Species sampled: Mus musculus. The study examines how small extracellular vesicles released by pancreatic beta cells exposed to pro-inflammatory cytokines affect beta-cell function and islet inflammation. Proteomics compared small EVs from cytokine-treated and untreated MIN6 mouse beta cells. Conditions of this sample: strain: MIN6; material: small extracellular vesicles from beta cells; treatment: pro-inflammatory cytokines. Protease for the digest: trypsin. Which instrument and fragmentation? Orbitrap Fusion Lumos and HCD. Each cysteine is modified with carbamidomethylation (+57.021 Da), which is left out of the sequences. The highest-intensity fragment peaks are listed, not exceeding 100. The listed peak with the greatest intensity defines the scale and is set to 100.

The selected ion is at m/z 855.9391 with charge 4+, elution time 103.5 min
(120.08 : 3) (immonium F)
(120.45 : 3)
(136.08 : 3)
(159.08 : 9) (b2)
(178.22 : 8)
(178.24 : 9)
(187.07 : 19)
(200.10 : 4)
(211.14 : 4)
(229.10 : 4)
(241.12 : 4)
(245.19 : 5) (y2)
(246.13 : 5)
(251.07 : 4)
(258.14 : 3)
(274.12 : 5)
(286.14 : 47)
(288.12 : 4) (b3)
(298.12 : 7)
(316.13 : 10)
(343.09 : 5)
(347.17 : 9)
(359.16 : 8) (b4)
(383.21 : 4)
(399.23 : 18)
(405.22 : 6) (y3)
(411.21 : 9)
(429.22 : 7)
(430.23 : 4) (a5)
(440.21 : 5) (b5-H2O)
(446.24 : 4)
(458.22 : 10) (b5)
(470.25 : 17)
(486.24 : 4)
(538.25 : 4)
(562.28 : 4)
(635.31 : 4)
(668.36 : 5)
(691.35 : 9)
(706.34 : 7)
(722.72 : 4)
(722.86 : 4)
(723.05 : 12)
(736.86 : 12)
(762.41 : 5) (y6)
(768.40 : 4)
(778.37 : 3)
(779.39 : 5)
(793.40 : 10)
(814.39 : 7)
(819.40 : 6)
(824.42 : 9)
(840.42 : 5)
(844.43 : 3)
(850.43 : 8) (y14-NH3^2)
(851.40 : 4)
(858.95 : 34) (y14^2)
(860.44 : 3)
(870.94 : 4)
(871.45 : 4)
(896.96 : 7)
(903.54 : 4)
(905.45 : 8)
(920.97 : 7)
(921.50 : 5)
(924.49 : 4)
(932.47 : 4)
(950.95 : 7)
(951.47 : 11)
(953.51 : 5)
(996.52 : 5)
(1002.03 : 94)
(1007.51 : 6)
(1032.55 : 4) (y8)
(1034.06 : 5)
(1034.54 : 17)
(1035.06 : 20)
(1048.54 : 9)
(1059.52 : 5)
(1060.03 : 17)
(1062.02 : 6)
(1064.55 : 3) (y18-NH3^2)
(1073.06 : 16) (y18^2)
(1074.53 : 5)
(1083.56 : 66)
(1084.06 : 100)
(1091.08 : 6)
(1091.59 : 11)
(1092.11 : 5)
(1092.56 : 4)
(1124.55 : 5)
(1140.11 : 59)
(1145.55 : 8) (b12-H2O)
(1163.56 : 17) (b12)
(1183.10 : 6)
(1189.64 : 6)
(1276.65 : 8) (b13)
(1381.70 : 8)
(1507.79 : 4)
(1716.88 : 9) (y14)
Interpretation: GTEAVGSTFLEAIPMSLPPDVEFNRPFLCIL, probability 90%
Modified residues: only the fixed ones
Chemical formula: C156H242N36O46S2
Precursor error: +3.7 ppm
Explained intensity: 16%
Cleavages seen: 11 of 30
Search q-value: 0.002
Specificity: one end was not made by the enzyme